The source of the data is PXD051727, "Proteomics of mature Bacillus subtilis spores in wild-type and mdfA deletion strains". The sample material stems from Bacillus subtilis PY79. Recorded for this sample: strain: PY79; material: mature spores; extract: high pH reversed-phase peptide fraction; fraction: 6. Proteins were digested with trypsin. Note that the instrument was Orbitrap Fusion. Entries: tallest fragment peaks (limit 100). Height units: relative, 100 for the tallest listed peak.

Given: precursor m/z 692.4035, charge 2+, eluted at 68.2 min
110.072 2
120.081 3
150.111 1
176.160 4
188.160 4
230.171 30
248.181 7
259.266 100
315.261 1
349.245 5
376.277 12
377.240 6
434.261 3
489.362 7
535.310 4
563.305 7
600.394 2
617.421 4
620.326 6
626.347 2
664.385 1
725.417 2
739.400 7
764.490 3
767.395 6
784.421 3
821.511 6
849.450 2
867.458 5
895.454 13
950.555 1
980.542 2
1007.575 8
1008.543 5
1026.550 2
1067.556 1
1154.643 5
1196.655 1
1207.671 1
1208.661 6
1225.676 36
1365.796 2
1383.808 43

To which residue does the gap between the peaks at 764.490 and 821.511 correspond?
Subtraction gives 57.021, which matches the residue mass of glycine (G) (57.021).

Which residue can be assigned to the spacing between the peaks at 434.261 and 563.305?
With a residue mass of 129.043, glutamate (E) matches the gap of 129.044.

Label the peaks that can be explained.
y1 (376.277) | y2 (489.362) | y3 (617.421) | y4 (764.490) | y5 (821.511) | y6 (950.555) | y7 (1007.575) | b1 (377.240) | b2 (434.261) | b3 (563.305) | b4 (620.326) | b5 (767.395) | b6 (895.454) | b7 (1008.543) | y3-NH3 (600.394) | a1 (349.245) | a3 (535.310) | a5 (739.400) | a6 (867.458) | a7 (980.542) | parent (1383.808) | imm F (120.081) | whole tag (230.171)

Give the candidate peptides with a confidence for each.
[TMT6plex]-FGEGFQLK[TMT6plex] - very high, 99%

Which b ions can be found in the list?
b1, b2, b3, b4, b5, b6 and b7.

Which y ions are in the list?
y1, y2, y3, y4, y5, y6 and y7.

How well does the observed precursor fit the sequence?
Calc. m/z 692.4055, error -2.8 ppm.